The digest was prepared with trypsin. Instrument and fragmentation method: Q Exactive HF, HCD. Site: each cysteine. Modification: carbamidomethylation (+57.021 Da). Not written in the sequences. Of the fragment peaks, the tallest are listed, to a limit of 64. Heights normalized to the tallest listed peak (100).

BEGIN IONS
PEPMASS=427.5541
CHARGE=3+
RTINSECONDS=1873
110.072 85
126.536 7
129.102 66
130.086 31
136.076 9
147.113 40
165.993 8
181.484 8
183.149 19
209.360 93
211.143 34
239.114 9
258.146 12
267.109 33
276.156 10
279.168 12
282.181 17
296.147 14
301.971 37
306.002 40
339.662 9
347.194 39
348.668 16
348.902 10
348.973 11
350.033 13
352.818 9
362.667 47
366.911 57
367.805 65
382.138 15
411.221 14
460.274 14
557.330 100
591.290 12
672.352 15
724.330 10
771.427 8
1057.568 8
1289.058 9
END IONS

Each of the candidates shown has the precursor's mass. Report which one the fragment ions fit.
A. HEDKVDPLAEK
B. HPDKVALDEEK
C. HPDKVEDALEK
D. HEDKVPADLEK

A. b and y ions that find a matching peak: 12 for A, 2 for B, 3 for C and 6 for D.

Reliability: 99%
Peak annotations:
mz,ion
557.330,y5
110.072,imm. H
129.102,y1-18
362.667,b6^2+
147.113,y1
347.194,y3
211.143,int PL
267.109,b2
130.086,y1-17
183.149,int PL-28
282.181,int PLA
382.138,b3
672.352,y6
460.274,y4
296.147,b5-18^2+
591.290,b5-18
279.168,y5^2+
258.146,y2-18
276.156,y2
724.330,b6
239.114,a2
771.427,y7